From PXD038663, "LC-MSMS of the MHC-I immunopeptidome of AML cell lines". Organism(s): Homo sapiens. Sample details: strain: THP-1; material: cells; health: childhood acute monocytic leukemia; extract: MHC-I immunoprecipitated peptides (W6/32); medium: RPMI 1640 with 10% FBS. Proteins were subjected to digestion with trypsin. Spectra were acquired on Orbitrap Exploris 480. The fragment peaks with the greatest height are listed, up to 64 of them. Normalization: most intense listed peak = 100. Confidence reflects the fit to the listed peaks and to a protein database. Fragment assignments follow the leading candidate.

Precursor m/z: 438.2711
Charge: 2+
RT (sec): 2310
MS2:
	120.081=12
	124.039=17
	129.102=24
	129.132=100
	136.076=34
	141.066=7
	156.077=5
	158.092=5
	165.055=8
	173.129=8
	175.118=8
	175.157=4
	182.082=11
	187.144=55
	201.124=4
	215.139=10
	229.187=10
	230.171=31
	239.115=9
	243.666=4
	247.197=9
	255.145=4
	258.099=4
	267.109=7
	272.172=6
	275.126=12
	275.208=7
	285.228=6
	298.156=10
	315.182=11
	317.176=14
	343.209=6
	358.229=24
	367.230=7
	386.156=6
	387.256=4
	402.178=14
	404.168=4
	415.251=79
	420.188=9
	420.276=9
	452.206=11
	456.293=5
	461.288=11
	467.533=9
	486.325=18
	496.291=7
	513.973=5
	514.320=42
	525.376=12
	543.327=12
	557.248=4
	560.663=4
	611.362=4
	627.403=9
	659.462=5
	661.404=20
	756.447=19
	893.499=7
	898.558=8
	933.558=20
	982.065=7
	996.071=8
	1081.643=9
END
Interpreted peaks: 275.208 is y2 | 461.288 is y3 | 661.404 is y5 | 215.139 is b2 | 129.102 is y1-H2O | 543.327 is y4-NH3 | 272.172 is y4-NH3^2 | 187.144 is a2
Best match: TLTVWKK
Estimated probability: 55%
Observed mass: 874.528 Da